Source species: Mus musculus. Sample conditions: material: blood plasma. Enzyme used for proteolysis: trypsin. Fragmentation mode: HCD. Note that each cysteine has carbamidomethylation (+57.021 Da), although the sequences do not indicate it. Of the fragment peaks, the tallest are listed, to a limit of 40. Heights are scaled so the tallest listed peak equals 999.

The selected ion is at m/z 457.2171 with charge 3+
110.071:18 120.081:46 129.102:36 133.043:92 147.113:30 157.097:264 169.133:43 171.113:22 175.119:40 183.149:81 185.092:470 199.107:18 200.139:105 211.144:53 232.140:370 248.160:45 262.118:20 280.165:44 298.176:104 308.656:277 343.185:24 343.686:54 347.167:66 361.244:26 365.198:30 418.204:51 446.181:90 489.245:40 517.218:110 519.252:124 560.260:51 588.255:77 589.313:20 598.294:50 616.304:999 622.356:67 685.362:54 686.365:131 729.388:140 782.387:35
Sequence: RCEAACGGFLTK
Match confidence: 90%
Lower-ranked matches: n/a
PTMs: only the fixed ones; Molecular formula: C56H92N18O18S2; Monoisotopic mass: 1368.6278 Da; Precursor error: +1.2 ppm; Bond coverage: 7 of 11; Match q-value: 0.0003; Protein's organism: Mus musculus; Precursor neutral mass: 1368.629 Da; Stretches of unproven order: R1-E3, G7-F9
Peak identities: 517.218 is b4+, 133.043 is immonium C(cam), 446.181 is b3+, 588.255 is b5+, 622.356 is y6+, 560.260 is a5+, 120.081 is immonium F, 248.160 is y2+, 129.102 is y1-H2O+, 782.387 is y7+, 147.113 is y1+, 361.244 is y3+